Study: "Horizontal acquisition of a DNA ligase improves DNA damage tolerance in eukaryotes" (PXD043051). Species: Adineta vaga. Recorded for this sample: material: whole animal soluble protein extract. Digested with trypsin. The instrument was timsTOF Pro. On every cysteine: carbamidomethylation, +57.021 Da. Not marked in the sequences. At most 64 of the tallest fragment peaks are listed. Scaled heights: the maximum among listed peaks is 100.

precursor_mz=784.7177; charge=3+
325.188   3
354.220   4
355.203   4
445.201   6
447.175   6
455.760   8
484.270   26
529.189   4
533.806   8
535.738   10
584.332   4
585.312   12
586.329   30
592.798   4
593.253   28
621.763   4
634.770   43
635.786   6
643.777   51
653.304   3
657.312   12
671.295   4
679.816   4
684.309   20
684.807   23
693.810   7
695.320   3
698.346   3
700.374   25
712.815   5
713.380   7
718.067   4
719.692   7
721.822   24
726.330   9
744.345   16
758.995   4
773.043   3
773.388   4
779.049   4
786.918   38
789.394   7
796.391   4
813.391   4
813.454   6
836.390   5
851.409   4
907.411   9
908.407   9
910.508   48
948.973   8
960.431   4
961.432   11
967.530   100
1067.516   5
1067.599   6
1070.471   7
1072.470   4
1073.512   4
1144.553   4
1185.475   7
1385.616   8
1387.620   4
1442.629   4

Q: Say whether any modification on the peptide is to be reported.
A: No modification to report.

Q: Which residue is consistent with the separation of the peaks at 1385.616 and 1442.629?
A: The separation is 57.013, consistent with glycine (G) at residue mass 57.021.

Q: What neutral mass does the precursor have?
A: 2351.131 Da, obtained as 3 × (m/z − 1.00728).

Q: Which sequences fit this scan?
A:
1. HHGDPLSYYDTVGPINPNVTR - 0.99

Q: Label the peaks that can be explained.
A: y5 = 586.329; y6 = 700.374; y7 = 813.454; y8 = 910.508; y8++ = 455.760; y9 = 967.530; y9++ = 484.270; y10++ = 533.806; y11++ = 584.332; b4 = 447.175; b6 = 657.312; b7 = 744.345; b8 = 907.411; b9 = 1070.471; b9++ = 535.738; b10++ = 593.253; b11++ = 643.777; b12 = 1385.616; b13 = 1442.629; b13++ = 721.822; y14-NH3++ = 796.391; b7-H2O = 726.330; b8-H2O++ = 445.201; b11-H2O++ = 634.770; b12-H2O++ = 684.309; b13-H2O++ = 712.815; p-NH3+++ = 779.049; PIN internal = 325.188; b12-H2O++ M+1 = 684.807; b8 M+1 = 908.407
Probable co-eluting peptide: AIAAVENPADVCAISCQPQGQR, 3+, precursor 785.71. Ions: y5 = 585.312; y8 = 960.431; y9 = 1073.512; y10 = 1144.553